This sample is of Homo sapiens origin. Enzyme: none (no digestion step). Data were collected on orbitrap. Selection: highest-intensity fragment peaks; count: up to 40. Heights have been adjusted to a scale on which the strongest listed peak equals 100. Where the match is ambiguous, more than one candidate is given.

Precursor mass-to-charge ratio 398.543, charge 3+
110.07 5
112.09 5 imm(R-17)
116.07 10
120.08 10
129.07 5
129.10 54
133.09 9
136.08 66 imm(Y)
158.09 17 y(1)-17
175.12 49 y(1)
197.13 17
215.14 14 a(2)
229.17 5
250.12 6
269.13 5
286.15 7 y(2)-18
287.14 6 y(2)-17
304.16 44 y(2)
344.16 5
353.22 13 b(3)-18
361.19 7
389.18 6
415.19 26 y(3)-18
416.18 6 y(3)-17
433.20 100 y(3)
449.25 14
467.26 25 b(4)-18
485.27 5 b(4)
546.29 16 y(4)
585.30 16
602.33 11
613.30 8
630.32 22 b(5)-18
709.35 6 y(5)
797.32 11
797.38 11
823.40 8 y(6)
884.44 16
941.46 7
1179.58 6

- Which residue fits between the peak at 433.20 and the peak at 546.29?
  Delta = 113.09; match: leucine or isoleucine (L/I) (residue mass 113.08).

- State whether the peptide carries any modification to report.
  No.

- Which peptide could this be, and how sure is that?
  #1 EIKNYIEER, probability 99%

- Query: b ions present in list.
  b4.

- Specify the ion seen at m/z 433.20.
  The ion at m/z 433.20 is y(3), corresponding to the last 3 residues (EER), charge 1+.